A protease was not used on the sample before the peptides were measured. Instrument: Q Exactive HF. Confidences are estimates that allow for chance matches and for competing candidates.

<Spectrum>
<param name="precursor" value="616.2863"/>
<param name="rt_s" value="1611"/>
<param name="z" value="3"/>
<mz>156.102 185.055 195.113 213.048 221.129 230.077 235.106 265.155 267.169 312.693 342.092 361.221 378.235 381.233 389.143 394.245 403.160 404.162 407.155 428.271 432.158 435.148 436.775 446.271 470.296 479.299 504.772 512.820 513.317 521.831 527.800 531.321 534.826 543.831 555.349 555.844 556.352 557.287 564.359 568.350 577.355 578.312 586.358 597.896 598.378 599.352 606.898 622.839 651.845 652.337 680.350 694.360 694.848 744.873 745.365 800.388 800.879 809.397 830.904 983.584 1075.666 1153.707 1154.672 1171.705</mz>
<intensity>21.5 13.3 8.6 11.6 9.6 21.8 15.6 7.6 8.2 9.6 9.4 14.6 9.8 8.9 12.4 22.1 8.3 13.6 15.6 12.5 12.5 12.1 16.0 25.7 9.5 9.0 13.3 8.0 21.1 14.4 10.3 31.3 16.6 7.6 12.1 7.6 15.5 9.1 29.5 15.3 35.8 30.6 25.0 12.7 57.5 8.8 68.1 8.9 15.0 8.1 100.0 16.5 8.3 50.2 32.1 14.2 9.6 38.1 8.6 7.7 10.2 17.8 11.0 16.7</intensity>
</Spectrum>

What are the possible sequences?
{"DNEEGFFSARGHRPLD": 0.99}

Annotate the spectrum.
680.350 is y12(2+) | 744.873 is y13(2+) | 809.397 is y14(2+) | 578.312 is y10(2+) | 230.077 is b2 | 694.360 is y6 | 651.845 is y11(2+) | 800.388 is y14-H2O(2+) | 504.772 is y9(2+) | 213.048 is b2-NH3 | 800.879 is b14(2+) | 342.092 is b3-NH3

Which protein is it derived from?
Fibrinogen beta chain (FGB, P02675), residues 35 to 50.

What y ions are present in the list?
y6, y9, y10, y11, y12, y13 and y14.

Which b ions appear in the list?
b2 and b14.

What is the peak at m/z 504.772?
Identity of m/z 504.772: y9(2+) - the last 9 residues (SARGHRPLD), charge 2+.